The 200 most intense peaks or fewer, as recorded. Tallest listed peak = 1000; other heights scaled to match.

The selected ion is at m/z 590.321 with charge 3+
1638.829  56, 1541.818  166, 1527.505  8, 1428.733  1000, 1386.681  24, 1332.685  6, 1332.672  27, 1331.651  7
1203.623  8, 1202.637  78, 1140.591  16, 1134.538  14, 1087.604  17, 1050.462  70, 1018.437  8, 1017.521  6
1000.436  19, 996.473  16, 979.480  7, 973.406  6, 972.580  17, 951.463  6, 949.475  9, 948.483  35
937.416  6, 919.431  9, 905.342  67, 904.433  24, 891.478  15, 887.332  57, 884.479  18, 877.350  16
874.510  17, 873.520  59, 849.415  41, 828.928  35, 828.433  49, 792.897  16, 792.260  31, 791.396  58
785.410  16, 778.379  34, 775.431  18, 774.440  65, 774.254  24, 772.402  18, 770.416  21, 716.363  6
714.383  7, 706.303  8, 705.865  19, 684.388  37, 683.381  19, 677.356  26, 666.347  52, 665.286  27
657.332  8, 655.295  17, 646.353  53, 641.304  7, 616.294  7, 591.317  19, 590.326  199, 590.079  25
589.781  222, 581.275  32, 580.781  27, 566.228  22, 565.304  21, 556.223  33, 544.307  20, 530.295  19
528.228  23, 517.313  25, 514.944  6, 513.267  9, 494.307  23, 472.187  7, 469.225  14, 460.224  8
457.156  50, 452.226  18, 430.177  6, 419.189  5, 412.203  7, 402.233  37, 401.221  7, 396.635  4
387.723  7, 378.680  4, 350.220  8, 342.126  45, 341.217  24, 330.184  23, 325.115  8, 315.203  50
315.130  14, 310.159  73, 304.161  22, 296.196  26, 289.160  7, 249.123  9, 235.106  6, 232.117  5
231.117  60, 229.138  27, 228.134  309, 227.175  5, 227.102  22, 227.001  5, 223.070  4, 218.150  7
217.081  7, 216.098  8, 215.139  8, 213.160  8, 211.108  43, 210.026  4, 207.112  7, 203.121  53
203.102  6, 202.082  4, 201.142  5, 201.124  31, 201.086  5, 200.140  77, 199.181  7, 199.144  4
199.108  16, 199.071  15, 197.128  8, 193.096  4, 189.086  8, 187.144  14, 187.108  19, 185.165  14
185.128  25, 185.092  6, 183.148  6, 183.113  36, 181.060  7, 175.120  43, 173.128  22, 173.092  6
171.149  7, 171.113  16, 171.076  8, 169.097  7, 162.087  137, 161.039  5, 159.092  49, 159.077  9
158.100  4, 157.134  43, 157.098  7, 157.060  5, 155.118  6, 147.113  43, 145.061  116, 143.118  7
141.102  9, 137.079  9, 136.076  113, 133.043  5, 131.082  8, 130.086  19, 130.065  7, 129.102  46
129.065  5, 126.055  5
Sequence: INLPEDDVVKETQIR (prob. 99%)
Calculated monoisotopic mass: 1767.9367 Da; Matched intensity: 44%; Backbone bonds with an ion: 13 of 14; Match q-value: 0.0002; Order taken from the database: Q13-I14
Assigned peaks: [(171.149, "internal VV-CO"), (175.120, "y1"), (199.108, "internal PE-CO"), (199.144, "internal VV"), (200.140, "a2"), (201.142, "a2 isotope"), (211.108, "b2-NH3"), (227.102, "internal PE"), (228.134, "b2"), (229.138, "b2 isotope"), (341.217, "b3"), (387.723, "y6++"), (457.156, "internal PEDD"), (517.313, "y4"), (544.307, "y9++"), (556.223, "internal PEDDV"), (646.353, "y5"), (655.295, "internal PEDDVV"), (657.332, "y11-H2O++"), (666.347, "y11++"), (677.356, "b12++"), (705.865, "y12-H2O++"), (774.440, "y6"), (828.433, "y14++"), (828.928, "y14++ isotope"), (873.520, "y7"), (972.580, "y8"), (1087.604, "y9"), (1202.637, "y10"), (1428.733, "y12"), (1541.818, "y13"), (1638.829, "y14-NH3")]

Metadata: Material from Arabidopsis thaliana was analysed. The sample: strain: Col-0; material: root; treatment: biotin 150 µM, 1 h; extract: streptavidin pull-down of biotinylated proteins. Protein digestion was performed with trypsin. Data acquired on Q Exactive HF. Fragments with a clear isotope pattern were recalculated as singly charged ions.